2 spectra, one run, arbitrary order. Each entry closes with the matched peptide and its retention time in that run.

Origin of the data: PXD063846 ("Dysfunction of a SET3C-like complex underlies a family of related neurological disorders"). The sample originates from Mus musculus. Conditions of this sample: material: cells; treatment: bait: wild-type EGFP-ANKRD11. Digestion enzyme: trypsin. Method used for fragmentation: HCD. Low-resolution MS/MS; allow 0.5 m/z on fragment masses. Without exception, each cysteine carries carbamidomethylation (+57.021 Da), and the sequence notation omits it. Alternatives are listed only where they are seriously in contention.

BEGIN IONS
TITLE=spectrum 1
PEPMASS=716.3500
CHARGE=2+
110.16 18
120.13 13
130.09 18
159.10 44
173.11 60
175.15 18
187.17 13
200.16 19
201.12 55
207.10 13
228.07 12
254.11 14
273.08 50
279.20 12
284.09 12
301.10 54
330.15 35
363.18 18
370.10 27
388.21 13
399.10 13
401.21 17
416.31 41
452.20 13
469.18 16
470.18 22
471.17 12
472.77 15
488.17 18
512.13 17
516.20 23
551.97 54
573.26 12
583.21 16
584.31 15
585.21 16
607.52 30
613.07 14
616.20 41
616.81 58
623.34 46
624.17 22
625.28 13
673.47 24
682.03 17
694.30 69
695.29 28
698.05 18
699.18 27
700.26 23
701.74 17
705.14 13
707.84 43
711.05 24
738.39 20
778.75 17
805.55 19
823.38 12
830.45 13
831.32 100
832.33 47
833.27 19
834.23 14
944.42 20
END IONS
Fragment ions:
y1 +R 175.15
y3 +ST 363.18
y5 +ME 623.34
y6 +A 694.30
y7 +H 831.32
y7^2 416.31
y8 +L 944.42
y8^2 472.77
y9^2 +S 516.20
y10^2 +A 551.97
y11^2 +E 616.20
b2 +SL 201.12
b3 +E 330.15
b4 +A 401.21
b5 +S 488.17
b7 +LH 738.39
b5-18 470.18
b6-18 583.21
a2 173.11
a6 573.26
H immonium 110.16
y5 isotope 624.17
y6 isotope 695.29
y7 isotope 832.33
Call: SLEASLHAMESTR (prob. 99%)
Retention time: 98.6 min

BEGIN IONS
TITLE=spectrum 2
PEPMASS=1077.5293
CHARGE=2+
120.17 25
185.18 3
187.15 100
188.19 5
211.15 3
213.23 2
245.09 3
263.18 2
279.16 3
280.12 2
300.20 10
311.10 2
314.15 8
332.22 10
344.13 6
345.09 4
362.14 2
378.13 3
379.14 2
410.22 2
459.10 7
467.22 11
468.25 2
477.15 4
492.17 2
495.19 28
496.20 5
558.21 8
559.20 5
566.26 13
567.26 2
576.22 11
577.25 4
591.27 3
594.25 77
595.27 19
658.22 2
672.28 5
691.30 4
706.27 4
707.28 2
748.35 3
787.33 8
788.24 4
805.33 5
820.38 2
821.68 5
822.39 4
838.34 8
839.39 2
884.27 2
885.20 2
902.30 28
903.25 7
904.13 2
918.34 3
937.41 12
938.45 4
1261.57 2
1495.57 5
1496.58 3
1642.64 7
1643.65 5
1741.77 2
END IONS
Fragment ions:
y2 +PA 187.15
y3 +L 300.20
b2 +PS 185.18
b3 +F 332.22
b4 +Y 495.19
b5 +V 594.25
b6 +P 691.30
b7 +M(+15.99) 838.34
b8 +V 937.41
b13 1495.57
b14 +F 1642.64
b15 +V 1741.77
b3-18 314.15
b4-18 477.15
b5-18 576.22
b7-18 820.38
a4 467.22
a5 566.26
F immonium 120.17
b4 isotope 496.20
b5 isotope 595.27
b7 isotope 839.39
b8 isotope 938.45
b13 isotope 1496.58
b14 isotope 1643.65
Call: PSFYVPM(+15.99)VDVNDDFVLLPA (prob. 99%)
Retention time: 162.2 min